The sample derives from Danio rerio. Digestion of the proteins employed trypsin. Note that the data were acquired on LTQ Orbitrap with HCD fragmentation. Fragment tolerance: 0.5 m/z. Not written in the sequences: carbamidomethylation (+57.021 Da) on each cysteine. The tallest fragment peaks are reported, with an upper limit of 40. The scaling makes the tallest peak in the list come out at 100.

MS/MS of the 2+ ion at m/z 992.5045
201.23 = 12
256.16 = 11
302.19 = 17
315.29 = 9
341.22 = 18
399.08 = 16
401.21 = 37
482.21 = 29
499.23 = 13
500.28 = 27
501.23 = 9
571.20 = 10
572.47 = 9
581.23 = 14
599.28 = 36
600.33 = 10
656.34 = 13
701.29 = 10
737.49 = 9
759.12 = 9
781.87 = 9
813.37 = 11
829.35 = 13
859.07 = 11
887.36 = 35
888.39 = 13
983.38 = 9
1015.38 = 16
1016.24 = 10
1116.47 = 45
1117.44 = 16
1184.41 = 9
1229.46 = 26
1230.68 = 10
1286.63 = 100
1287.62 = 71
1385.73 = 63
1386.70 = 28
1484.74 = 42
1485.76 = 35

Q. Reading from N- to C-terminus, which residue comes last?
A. R, arginine.

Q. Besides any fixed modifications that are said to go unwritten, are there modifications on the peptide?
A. No, none.

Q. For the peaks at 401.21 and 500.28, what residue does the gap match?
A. The spacing of 99.07 matches valine (V), whose residue mass is 99.07.

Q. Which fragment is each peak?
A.
  572.47 y4
  701.29 y5
  887.36 y7
  1015.38 y8
  1116.47 y9
  1229.46 y10
  1286.63 y11
  1385.73 y12
  1484.74 y13
  201.23 b2
  401.21 b4
  500.28 b5
  599.28 b6
  813.37 y6-NH3
  482.21 b5-H2O
  581.23 b6-H2O
  737.49 b8-H2O
  302.19 a3
  983.38 precursor-H2O^2
  501.23 b5 iso1
  600.33 b6 iso1
  888.39 y7 iso1
  1016.24 y8 iso1
  1117.44 y9 iso1
  1287.62 y11 iso1
  1386.70 y12 iso1
  1485.76 y13 iso1

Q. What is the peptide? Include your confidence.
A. {"VTEAVVVGLTQGEEYSFR": "99%"}

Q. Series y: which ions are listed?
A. y4, y5, y7, y8, y9, y10, y11, y12 and y13.